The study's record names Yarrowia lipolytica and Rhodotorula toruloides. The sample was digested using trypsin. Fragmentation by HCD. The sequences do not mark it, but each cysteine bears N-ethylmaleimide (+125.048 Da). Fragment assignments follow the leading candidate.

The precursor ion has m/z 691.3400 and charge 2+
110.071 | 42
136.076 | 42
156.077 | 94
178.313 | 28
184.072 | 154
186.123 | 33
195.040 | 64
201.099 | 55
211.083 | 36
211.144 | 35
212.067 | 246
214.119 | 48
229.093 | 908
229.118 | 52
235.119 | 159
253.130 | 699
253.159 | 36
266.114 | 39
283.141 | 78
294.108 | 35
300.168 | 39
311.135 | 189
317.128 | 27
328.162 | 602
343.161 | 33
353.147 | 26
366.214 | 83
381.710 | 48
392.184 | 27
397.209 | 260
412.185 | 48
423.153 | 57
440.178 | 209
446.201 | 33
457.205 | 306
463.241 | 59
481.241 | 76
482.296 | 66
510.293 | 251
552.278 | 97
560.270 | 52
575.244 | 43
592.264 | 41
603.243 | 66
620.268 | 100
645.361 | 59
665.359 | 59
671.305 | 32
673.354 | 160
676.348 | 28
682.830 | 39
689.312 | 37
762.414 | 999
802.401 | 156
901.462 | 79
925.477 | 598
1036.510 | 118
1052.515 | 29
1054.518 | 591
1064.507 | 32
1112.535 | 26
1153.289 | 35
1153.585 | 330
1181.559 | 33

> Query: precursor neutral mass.
That works out to 1380.665 Da: (m/z − 1.00728) × 2.

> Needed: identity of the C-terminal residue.
Histidine, written H.

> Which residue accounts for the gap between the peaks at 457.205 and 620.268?
Measured gap 163.063 versus residue mass 163.063: a match to tyrosine (Y).

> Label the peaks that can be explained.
{"y1 +H": 156.077, "y2 +P": 253.130, "y3 +I": 366.214, "y4 +D": 481.241, "y5 +A": 552.278, "y6 +L": 665.359, "y7 +P": 762.414, "y7++": 381.710, "y8 +Y": 925.477, "y8++": 463.241, "y9 +E": 1054.518, "y10 +V": 1153.585, "b2 +NN": 229.093, "b3 +V": 328.162, "b4 +E": 457.205, "b5 +Y": 620.268, "y2-H2O": 235.119, "y9-H2O": 1036.510, "b2-H2O": 211.083, "b2-NH3": 212.067, "b3-NH3": 311.135, "b4-NH3": 440.178, "b5-NH3": 603.243, "b10-NH3": 1112.535, "a2": 201.099, "a3": 300.168, "prec-NH3++": 682.830, "internal NV-CO": 186.123, "internal PL": 211.144, "internal NV": 214.119, "internal VE": 229.118, "internal NVE": 343.161, "internal VEY": 392.184, "internal PLAD": 397.209, "internal PLADI": 510.293, "imm H": 110.071, "imm Y": 136.076}

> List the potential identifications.
NNVEYPLADIPH
Estimated confidence: 0.99